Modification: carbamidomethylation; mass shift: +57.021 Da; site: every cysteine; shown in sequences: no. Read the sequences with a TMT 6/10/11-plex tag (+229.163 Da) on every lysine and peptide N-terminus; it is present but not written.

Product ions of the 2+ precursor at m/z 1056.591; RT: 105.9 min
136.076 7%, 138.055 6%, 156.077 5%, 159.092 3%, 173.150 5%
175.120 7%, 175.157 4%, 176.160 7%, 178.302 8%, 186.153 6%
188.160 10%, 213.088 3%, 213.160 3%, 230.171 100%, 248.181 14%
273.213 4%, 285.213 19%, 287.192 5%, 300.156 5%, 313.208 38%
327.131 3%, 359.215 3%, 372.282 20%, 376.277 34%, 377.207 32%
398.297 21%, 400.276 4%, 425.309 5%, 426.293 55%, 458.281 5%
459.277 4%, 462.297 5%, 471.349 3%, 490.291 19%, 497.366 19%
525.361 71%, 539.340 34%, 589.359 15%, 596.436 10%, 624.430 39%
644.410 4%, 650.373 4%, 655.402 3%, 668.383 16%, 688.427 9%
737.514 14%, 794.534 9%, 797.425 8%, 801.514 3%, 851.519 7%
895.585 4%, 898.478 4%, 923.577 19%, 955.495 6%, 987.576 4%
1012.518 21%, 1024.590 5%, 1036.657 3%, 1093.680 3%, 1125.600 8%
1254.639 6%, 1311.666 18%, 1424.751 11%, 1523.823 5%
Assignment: M(+15.99)IVVLGEIGGTEEYK
Reliability: very strong
Runners-up: none found
Modifications: oxidation on M1
Molecular formula: C89[13C]8H160N18[15N]2O29S
Intensity explained: 69%
Backbone bonds with an ion: 14 of 14
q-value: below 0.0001
Protein's organism: Mus musculus
Observed mass: 2111.167 Da
Residues the ladder does not order: none
Ion assignments:
230.171  tag ion
525.361  b3-CH4SO
426.293  b2-CH4SO
624.430  b4-CH4SO
376.277  y1
539.340  y2
377.207  b1
1012.518  y7
490.291  b2
923.577  b7-CH4SO
1311.666  y10
668.383  y3
589.359  b3
737.514  b5-CH4SO
1424.751  y11
688.427  b4
794.534  b6-CH4SO
1125.600  y8
797.425  y4
136.076  Imm-Y
955.495  y6
1254.639  y9
462.297  a2
300.156  int LGE
1024.590  parent-CH4SO++
1523.823  y12
898.478  y5
650.373  y3-H2O
987.576  b7
1036.657  b8-CH4SO
801.514  b5
1093.680  b9-CH4SO

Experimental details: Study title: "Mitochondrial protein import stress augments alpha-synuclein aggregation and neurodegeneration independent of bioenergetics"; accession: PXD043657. Origin (species): Mus musculus. Triton X-100 insoluble spinal cord fraction, EasyPep trypsin/Lys-C digestion, TMT labelling, pooled, high-pH reversed-phase fractionation into 8 fractions, 135 min nanoLC gradient, Orbitrap Fusion Lumos, MS2 at 50k resolution. The protease here was trypsin. Spectra from Orbitrap Fusion Lumos.